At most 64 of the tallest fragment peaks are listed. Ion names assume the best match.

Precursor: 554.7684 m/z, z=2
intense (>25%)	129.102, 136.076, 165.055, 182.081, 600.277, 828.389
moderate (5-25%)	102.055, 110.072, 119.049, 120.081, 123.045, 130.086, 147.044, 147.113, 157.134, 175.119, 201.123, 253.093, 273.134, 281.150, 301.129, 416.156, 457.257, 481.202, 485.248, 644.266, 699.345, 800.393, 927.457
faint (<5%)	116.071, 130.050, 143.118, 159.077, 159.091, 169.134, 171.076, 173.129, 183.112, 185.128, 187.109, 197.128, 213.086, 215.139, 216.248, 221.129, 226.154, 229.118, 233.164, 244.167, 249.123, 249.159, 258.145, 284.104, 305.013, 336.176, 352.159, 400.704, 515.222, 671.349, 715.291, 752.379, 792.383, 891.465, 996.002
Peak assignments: y1+ +Y 182.081; y2+ +V 281.150; b2+ +AI 185.128; b4+ +YH 485.248; b5+ +D 600.277; b6+ +V 699.345; b7+ +E 828.389; b8+ +V 927.457; a2+ 157.134; a4+ 457.257; a6+ 671.349; a7+ 800.393; int(VE-CO) 201.123; int(VE) 229.118; int(HD) 253.093; int(YH-CO) 273.134; int(YH) 301.129; int(HDV) 352.159; int(YHD) 416.156; int(HDVE) 481.202; int(YHDV) 515.222; imm(E) 102.055; imm(H) 110.072; imm(Y) 136.076
Best candidate: AIYHDVEVY
Certainty: confident
Could also be: n/a
Elemental formula: C52H73N11O16; Calculated monoisotopic mass: 1107.5237 Da; Precursor error: -1.3 ppm; Share of listed intensity explained: 63%; Cleavages seen: 6 of 8; Protein match: ATP-dependent 6-phosphofructokinase (pfkA, O34529); Position in protein: 27-35; Protein's organism: Bacillus subtilis; Termini: one end was not made by the enzyme

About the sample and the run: The sample comes from Bacillus subtilis subsp. subtilis str. 168. Recorded for this sample: strain: 168. The proteins underwent trypsin digestion. The experiment used Q Exactive as its mass spectrometer.